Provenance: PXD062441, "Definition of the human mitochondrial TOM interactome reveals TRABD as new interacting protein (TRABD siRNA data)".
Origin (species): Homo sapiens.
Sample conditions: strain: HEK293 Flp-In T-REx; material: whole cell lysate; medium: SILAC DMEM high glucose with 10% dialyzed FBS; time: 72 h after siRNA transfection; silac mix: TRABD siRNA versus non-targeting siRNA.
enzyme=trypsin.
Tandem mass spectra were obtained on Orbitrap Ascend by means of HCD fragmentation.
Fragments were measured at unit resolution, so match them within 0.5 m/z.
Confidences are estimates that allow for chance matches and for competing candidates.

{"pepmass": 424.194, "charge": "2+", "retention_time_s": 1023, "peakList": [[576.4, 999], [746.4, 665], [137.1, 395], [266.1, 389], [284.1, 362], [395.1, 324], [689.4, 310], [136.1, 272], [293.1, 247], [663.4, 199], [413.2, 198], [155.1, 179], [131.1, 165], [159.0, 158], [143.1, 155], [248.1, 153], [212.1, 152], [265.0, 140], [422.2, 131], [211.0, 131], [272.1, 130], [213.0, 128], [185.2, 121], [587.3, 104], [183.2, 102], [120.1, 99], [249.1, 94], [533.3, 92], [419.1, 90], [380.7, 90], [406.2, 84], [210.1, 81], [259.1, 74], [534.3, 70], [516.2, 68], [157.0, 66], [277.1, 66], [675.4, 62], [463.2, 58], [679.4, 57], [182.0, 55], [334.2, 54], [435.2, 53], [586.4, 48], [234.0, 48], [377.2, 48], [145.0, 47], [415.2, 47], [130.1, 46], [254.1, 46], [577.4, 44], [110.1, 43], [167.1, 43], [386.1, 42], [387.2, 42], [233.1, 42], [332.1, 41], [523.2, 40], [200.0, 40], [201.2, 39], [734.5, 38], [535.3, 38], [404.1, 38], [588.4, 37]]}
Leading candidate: SPFEDSR(+10.01)
Conf.: 98%
Other candidates: none
Elemental formula: C29[13C]6H52N6[15N]4O14
Calculated mass: 846.3747 Da
Share of listed intensity explained: 22%
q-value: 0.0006
Taxon: Homo sapiens
Measured neutral mass: 846.373 Da
Stretches of unproven order: P2-F3, S6-R7
Assignments: imm. F = 120.1, b2 or y1 = 185.2, y2-H2O = 254.1, y2 = 272.1, y6 2+ = 380.7, y3 = 387.2, y4 = 516.2, b5 = 576.4, b5 isotope = 577.4, y5 or b6 = 663.4